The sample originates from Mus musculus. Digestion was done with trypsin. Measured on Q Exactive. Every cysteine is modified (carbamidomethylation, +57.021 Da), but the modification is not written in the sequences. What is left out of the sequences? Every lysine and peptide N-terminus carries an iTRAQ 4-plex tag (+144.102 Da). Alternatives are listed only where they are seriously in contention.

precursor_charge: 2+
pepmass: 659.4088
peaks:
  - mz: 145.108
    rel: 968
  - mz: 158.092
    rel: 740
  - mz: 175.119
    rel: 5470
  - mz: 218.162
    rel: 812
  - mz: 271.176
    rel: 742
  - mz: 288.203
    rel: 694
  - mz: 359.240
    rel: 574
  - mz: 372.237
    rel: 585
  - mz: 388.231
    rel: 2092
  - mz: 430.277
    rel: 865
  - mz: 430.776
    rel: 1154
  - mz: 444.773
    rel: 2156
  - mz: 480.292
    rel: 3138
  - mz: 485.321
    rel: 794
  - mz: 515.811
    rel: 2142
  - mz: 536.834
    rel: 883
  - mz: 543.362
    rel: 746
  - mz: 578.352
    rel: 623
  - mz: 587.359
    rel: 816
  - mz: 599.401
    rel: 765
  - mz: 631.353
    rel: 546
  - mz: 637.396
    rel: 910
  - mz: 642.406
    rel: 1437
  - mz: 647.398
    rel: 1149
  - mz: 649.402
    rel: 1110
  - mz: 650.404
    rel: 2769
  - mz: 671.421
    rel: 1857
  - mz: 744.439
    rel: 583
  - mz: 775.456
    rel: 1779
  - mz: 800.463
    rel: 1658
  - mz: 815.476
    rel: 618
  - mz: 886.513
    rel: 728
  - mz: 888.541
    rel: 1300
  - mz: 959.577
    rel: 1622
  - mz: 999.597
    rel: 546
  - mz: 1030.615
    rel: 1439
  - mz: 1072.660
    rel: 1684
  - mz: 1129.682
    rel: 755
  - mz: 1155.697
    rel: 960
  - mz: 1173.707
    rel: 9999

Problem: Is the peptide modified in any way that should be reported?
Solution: No.

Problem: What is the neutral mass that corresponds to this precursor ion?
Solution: Multiplying (m/z − 1.00728) by 2 gives a neutral mass of 1316.803 Da.

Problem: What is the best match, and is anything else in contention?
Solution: TKEQLAALR
ID confidence: confident, 99%

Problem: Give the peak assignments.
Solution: y1 (175.119); b6²⁺ (480.292); precursor-H2O²⁺ (650.404); b5²⁺ (444.773); b7²⁺ (515.811); b4²⁺ (388.231); y6 (671.421); b4 (775.456); y8 (1072.660); y7 (800.463); b6 (959.577); b7 (1030.615); b5 (888.541); b3 (647.398); whole tag (145.108); y8²⁺ (536.834); y4 (430.277); a1 (218.162); y5 (543.362); y2-NH3 (271.176); y1-NH3 (158.092); y2 (288.203); y3 (359.240)

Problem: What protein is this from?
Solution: ATPase inhibitor, mitochondrial (Atp5if1, O35143), residues 63 to 71.

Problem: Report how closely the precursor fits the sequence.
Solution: theoretical_mz=659.4083; error=+0.8 ppm.